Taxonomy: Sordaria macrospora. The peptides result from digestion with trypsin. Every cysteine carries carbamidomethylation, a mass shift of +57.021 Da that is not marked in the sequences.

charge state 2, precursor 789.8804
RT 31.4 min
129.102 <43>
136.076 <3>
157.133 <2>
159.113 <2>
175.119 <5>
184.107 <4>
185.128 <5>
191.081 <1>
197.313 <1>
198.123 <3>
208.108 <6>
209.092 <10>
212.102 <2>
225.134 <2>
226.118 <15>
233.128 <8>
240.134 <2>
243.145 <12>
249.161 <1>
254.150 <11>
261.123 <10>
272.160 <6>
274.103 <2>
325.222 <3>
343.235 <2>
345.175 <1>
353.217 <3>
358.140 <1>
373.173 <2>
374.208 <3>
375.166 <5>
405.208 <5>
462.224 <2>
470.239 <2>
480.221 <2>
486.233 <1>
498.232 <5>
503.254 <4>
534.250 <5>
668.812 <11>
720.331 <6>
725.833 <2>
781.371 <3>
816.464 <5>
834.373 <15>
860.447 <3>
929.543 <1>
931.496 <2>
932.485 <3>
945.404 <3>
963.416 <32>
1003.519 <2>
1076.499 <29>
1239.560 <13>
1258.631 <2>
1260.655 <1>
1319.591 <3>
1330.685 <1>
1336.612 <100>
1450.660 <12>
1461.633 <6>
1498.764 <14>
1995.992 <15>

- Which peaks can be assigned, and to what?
  imm. Y (136.076), y1 (175.119), internal NP-28 (184.107), internal NP (212.102), b2-18 (225.134), b2-17 (226.118), internal PY-28 (233.128), b2 (243.145), internal PY (261.123), internal PYI (374.208), internal NPY (375.166), y3 (405.208), b4-17 (486.233), y4 (534.250), y10^2 (668.812), y5 (720.331), y11^2 (725.833), parent-17^2 (781.371), y6 (834.373), y7-18 (945.404), y7 (963.416), y8 (1076.499), y9 (1239.560), y10-17 (1319.591), y10 (1336.612), y11 (1450.660)

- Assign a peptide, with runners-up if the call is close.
  1. KNPYIENWETER 0.99